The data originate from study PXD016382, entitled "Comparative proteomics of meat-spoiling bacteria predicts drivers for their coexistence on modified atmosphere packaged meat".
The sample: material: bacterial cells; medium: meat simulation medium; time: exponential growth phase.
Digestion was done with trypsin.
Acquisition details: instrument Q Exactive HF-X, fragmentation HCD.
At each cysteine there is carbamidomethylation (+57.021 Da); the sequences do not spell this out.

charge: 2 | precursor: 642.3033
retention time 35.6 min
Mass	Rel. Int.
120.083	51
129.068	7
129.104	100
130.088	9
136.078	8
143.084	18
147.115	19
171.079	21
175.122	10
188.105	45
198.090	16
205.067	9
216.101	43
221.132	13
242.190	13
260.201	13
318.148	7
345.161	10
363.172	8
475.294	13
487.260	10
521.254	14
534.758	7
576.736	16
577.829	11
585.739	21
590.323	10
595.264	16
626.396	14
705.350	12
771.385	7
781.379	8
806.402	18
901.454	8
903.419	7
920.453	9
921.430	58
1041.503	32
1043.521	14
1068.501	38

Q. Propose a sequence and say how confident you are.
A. NTFN[Deamidated]TDDTNLK
How sure: 99%

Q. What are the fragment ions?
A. {"129.10": "y1-H2O", "921.43": "y8", "120.08": "immonium F", "188.11": "a2", "216.10": "b2", "1068.50": "y9", "147.12": "y1", "806.40": "y7", "198.09": "b2-H2O", "260.20": "y2", "242.19": "y2-H2O", "475.29": "y4", "705.35": "y6", "345.16": "b3-H2O", "590.32": "y5", "130.09": "y1-NH3", "363.17": "b3", "903.42": "y8-H2O", "534.76": "y9^2"}

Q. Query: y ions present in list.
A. y1, y2, y4, y5, y6, y7, y8 and y9.

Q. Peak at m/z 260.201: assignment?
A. mz=260.201; ion=y2; description=the last 2 residues (LK), charge 1+

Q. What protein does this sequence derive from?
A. Tyrosine decarboxylase (tdc, A0AAW8R8H0, Carnobacterium divergens), residues 3 to 13; it is shared, with other genes numbering 1.